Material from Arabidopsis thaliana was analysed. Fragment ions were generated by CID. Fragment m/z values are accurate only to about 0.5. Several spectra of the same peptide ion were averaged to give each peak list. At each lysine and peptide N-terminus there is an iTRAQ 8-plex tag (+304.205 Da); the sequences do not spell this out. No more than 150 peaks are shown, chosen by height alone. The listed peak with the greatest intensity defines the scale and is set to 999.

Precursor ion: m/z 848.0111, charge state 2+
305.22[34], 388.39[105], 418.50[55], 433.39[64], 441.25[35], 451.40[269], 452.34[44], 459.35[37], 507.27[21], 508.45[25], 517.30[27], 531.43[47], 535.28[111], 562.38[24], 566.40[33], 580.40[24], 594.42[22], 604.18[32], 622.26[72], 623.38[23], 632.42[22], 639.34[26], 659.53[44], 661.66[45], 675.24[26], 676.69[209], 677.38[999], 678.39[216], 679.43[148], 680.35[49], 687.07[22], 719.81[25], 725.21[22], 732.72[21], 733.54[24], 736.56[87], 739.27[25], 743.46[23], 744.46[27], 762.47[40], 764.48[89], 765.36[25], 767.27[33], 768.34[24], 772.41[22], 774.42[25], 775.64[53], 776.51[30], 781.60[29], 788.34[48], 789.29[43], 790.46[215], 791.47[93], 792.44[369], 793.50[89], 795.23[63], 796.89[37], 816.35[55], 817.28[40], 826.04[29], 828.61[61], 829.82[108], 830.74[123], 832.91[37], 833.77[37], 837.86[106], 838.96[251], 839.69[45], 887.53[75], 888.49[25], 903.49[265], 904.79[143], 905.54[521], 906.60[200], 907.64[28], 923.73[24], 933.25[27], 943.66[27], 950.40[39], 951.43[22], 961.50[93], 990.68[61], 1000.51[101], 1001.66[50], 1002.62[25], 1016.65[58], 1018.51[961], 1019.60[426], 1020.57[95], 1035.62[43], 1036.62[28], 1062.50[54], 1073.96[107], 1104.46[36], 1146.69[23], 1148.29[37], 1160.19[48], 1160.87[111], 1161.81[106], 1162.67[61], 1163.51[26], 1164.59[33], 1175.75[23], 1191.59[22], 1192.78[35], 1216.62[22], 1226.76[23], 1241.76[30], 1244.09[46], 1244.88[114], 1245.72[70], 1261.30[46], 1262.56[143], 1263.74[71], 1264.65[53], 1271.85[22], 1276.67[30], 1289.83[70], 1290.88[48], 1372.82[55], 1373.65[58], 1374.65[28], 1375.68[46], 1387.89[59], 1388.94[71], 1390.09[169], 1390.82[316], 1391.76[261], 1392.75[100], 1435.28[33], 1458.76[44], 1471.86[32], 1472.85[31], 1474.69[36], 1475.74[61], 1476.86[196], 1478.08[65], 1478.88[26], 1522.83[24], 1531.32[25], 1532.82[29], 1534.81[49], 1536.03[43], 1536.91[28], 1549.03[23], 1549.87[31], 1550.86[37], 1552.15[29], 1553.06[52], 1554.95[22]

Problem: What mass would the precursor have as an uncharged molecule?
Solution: It is 1694.008 Da, since (m/z − 1.00728) × 2 gives that value.

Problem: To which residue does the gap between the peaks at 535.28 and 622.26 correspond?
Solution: The gap comes to 86.98. The residue that fits is serine (S), residue mass 87.03.

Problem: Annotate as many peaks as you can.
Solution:
ion	m/z
y_1	451.40
y_2	580.40
y_3	677.38
y_4	790.46
y_5	903.49
y_6	1016.65
y_8	1160.87
y_9	1289.83
b_2	535.28
b_3	622.26
b_5	792.44
b_6	905.54
b_7	1018.51
b_9	1244.88
y_2-H2O	562.38
y_9-H2O	1271.85
b_2-H2O	517.30
b_5-H2O	774.42
b_6-H2O	887.53
b_7-H2O	1000.51
b_9-H2O	1226.76
a_2	507.27
a_3	594.42
a_5	764.48
parent-H2O++	838.96
b_3 isotope	623.38
y_3 isotope	678.39
y_4 isotope	791.47
b_5 isotope	793.50
b_6-H2O isotope	888.49
b_6 isotope	906.60
b_7-H2O isotope	1001.66
b_7 isotope	1019.60
b_9 isotope	1245.72
y_9 isotope	1290.88

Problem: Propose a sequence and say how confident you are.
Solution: TESGILLPEK (very strong, 99%)

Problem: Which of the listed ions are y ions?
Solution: y1, y2, y3, y4, y5, y6, y8 and y9.

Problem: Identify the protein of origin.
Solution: 10 kDa chaperonin, mitochondrial (CPN10, P34893), residues 23 to 32.

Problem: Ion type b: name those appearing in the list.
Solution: b2, b3, b5, b6, b7 and b9.

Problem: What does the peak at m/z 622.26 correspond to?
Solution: The m/z 622.26 peak is b_3, meaning the first 3 residues (TES), charge 1+.